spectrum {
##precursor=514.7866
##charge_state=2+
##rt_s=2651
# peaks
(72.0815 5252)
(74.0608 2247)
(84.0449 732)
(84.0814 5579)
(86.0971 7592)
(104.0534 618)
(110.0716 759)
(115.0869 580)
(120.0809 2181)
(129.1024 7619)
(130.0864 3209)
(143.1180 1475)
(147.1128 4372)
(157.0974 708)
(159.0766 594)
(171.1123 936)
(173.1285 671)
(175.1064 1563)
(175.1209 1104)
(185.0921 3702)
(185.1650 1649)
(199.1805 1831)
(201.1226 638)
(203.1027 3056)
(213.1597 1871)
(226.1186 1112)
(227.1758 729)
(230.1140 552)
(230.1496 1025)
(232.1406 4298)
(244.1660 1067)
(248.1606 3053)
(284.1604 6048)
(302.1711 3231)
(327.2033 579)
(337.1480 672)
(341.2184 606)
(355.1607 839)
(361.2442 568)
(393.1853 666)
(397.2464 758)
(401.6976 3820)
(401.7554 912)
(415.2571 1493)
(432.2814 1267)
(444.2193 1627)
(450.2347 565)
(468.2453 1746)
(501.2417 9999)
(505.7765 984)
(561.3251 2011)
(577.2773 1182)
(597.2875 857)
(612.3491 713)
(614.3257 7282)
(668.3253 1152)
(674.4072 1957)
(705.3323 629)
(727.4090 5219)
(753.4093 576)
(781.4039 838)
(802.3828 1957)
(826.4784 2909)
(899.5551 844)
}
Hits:
1. TTVLIGPDGR - 90%
Molecular formula: C44H77N13O15
Theoretical neutral mass: 1027.5662 Da
Mass error: -7.3 ppm
Intensity explained: 56%
Bond coverage: 7 of 9
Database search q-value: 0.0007
Protein: thioredoxin-dependent peroxiredoxin (EHO51_04390, A0A3G8M4J3)
Residues whose order the peaks leave open: P7-D8
Identified fragments: imm(V) at 72.0815; a1+ at 74.0608; imm(L/I) at 86.0971; IG-CO internal at 143.1180; IG internal at 171.1123; TV-CO internal at 173.1285; a2+ at 175.1064; y1+ at 175.1209; b2-H2O+ at 185.0921; VL-CO internal at 185.1650; LI-CO internal at 199.1805; TV internal at 201.1226; b2+ at 203.1027; VL internal at 213.1597; LI internal at 227.1758; y2+ at 232.1406; b3-H2O+ at 284.1604; b3+ at 302.1711; b4-H2O+ at 397.2464; b4+ at 415.2571; y4+ at 444.2193; y5+ at 501.2417; y6+ at 614.3257; y7+ at 727.4090; y8+ at 826.4784

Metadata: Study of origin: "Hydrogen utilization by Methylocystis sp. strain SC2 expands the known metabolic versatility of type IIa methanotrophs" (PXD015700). Sample from Methylocystis hydrogenophila. Experimental condition: strain: SC2; material: cells. Proteins were proteolysed with trypsin. MS instrument: Q Exactive.